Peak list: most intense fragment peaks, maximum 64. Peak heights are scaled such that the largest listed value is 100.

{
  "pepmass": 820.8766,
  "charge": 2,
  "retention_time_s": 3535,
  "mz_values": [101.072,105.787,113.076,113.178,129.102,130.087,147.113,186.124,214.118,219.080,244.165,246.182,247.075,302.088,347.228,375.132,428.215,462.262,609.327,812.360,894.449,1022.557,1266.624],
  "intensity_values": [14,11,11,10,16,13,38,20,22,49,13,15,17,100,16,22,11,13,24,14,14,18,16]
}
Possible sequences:
* DMQEDKEGVFDTVK (0.99)
Mods: none
Molecular formula: C69H109N17O27S
Theoretical neutral mass: 1639.7400 Da
Error: -0.8 ppm
Backbone bonds with an ion: 9 of 13
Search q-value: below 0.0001
Taxon: Liquorilactobacillus hordei
Observed mass: 1639.739 Da
Order taken from the database: D1-M2, E4-D5, E7-V9
Ions assigned: 219.080: a2, 147.113: y1, 609.327: y5, 375.132: b3, 1022.557: y9, 247.075: b2, 129.102: y1-H2O, 1266.624: y11, 347.228: y3, 246.182: y2, 894.449: y8, 812.360: p-NH3^2, 101.072: Q immonium, 130.087: y1-NH3, 462.262: y4

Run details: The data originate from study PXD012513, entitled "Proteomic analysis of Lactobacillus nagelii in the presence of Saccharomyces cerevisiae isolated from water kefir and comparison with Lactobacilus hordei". Recorded for this sample: organism: Liquorilactobacillus hordei; strain: TMW 1.1822; material: whole culture cells; treatment: none (single culture); time: 10 hour; medium: water kefir medium. The peptides result from digestion with trypsin. Instrument: Q Exactive HF; fragmentation: HCD.